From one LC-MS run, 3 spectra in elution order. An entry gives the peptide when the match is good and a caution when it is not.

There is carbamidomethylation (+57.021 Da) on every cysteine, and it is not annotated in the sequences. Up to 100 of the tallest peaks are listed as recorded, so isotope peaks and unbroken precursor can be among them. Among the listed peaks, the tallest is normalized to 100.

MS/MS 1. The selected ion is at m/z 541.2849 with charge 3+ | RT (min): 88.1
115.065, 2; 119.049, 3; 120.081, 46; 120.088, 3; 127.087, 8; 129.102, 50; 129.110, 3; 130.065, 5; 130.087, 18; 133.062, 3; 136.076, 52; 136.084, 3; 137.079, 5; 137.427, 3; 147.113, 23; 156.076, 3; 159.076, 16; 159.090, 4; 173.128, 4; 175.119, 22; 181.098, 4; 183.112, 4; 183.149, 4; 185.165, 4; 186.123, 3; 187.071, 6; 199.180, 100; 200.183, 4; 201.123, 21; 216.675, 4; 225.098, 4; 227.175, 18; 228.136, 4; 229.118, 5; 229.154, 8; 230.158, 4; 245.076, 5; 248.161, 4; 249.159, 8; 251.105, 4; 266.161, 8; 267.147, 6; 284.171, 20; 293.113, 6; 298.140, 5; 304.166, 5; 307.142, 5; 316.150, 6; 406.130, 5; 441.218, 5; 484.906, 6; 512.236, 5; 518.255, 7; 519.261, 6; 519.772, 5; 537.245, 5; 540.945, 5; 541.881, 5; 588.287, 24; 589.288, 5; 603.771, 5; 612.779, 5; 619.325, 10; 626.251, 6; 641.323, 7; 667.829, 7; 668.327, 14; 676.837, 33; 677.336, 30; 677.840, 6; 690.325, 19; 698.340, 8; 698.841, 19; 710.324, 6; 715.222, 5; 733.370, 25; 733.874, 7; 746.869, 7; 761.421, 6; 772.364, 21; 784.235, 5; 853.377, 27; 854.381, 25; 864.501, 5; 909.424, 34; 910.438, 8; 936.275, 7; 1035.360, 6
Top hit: (+43.01)-LLDSLKHMDLEHK (very high)
Theoretical neutral mass: 1620.8294 Da; Matched intensity: 33%; Species: Homo sapiens; Observed mass: 1620.833 Da; Residues whose order the peaks leave open: S4-K6, D9-E11
Explained peaks: 147.113: y1+ | 284.171: y2+ | 641.323: y5+ | 772.364: y6+ | 909.424: y7+ | 619.325: y10++ | 676.837: y11++ | 733.370: y12++ | 130.087: y1-NH3+ | 266.161: y2-H2O+ | 267.147: y2-NH3+ | 667.829: y11-H2O++ | 668.327: y11-NH3++ | 129.102: a1+ | 298.140: internal LDS-H2O | 316.150: internal LDS | 677.336: y11++ M+1 | 677.840: y11++ M+2 | 733.874: y12++ M+1

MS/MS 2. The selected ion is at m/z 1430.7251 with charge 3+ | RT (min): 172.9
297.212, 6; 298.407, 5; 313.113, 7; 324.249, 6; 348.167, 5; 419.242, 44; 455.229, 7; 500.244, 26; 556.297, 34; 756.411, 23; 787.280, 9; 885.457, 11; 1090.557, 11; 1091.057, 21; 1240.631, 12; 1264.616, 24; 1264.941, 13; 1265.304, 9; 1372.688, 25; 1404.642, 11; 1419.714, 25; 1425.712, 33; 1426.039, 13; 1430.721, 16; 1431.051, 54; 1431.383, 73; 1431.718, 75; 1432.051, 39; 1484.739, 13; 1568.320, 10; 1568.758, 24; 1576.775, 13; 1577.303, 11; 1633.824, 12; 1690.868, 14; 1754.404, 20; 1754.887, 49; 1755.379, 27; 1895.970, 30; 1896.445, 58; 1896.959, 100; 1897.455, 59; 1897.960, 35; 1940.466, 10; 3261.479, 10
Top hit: VAQNSPSVENIQTSQAEQAKPLQEDILMQNIETVHPFR (low)
Observed mass: 4289.153 Da
Explained peaks: 419.242: y3+ | 556.297: y4+ | 756.411: y6+ | 885.457: y7+ | 1240.631: y10+ | 1484.739: y12+ | 1090.557: y18++ | 1754.404: y30++ | 1895.970: y33++ | 500.244: b5+ | 1430.721: parent+++ | 1091.057: y18++ M+1 | 1431.051: parent+++ M+1 | 1431.383: parent+++ M+2 | 1431.718: parent+++ M+3

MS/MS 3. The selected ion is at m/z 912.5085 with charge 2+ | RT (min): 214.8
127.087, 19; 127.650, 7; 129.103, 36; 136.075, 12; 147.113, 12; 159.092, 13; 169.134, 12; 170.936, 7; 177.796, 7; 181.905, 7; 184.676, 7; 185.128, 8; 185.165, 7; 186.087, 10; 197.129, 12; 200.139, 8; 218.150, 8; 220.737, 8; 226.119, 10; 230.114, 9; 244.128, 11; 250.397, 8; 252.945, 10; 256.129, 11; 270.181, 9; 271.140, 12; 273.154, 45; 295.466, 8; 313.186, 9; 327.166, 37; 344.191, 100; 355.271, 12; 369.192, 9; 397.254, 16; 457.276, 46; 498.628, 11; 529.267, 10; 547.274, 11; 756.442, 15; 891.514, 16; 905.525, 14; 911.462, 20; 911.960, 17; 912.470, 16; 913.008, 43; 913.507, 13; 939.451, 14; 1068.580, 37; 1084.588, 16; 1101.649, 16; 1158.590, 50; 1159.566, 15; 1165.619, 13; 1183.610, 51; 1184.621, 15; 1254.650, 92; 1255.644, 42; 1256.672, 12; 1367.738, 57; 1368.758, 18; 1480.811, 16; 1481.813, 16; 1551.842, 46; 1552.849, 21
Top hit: (+43.01)-TKALLADAQLMLDHLK (very high)
Theoretical neutral mass: 1822.9975 Da; Matched intensity: 56%; Species: Homo sapiens; Observed mass: 1823.002 Da; Residues whose order the peaks leave open: T1-K2, A8-D13, H14-L15
Explained peaks: 147.113: y1+ | 397.254: y3+ | 1068.580: y9+ | 1183.610: y10+ | 1254.650: y11+ | 1367.738: y12+ | 1480.811: y13+ | 1551.842: y14+ | 273.154: b2+ | 344.191: b3+ | 457.276: b4+ | 129.103: y1-H2O+ | 256.129: b2-NH3+ | 327.166: b3-NH3+ | 185.128: internal AL | 200.139: internal KA | 313.186: internal AQL | 1184.621: y10+ M+1 | 1255.644: y11+ M+1 | 1481.813: y13+ M+1 | 1552.849: y14+ M+1

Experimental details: Sample source (organism): Homo sapiens. Conditions of this sample: strain: LoVo. Enzymatic digestion was performed using trypsin. Fragmentation | HCD.